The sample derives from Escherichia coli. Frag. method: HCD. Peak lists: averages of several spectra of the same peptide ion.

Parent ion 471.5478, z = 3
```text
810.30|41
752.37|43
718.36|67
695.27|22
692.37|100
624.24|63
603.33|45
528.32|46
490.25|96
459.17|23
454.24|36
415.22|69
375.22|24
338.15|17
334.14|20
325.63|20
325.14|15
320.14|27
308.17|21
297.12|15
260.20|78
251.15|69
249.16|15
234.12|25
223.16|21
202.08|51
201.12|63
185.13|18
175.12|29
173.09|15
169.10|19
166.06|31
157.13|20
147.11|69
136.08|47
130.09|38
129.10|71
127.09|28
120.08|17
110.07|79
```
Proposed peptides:
#1 AEHNDGADIDDLK: 99%
Modified residues: none
Theoretical neutral mass: 1411.6216 Da
Bonds covered: 8 of 12
Stretches of unproven order: A1-H3, N4-G6
Peak labels: 147.11 y(1) | 260.20 y(2) | 375.22 y(3) | 490.25 y(4) | 603.33 y(5) | 718.36 y(6) | 338.15 b(3) | 624.24 b(6) | 695.27 b(7) | 810.30 b(8) | 129.10 y(1)-H2O | 130.09 y(1)-NH3 | 320.14 b(3)-H2O | 173.09 a(2) | 459.17 int(DIDD) | 110.07 imm. H